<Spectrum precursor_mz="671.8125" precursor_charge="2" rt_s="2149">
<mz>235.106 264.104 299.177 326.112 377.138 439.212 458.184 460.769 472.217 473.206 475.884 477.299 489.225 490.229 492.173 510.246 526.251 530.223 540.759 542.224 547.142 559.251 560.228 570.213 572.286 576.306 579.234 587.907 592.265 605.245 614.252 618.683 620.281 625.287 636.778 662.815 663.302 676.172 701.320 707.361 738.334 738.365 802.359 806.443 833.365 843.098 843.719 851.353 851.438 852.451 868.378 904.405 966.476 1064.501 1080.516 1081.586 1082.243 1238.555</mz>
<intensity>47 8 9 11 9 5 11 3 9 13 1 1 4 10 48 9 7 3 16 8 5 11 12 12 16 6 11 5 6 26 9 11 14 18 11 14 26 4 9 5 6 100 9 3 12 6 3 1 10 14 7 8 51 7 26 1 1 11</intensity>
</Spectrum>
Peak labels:
| m/z | ion |
|---|---|
| 235.106 | a2 |
| 439.212 | y3 |
| 490.229 | internal FNDI |
| 492.173 | b4 |
| 510.246 | y4 |
| 540.759 | y9++ |
| 605.245 | b5 |
| 625.287 | y5 |
| 662.815 | precursor-H2O++ |
| 663.302 | precursor-NH3++ |
| 701.320 | b6-NH3 |
| 738.365 | y6 |
| 833.365 | b7 |
| 851.438 | y7 |
| 904.405 | b8 |
| 966.476 | y8 |
| 1080.516 | y9 |
Matches:
* DFNDILDAYEK (99%)
Modifications: none; Precursor mass error: +1.2 ppm; Share of listed intensity explained: 59%; Cleavages seen: 7 of 10; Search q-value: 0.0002

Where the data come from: The biological source of the sample is Nicotiana benthamiana. The digesting enzyme was trypsin.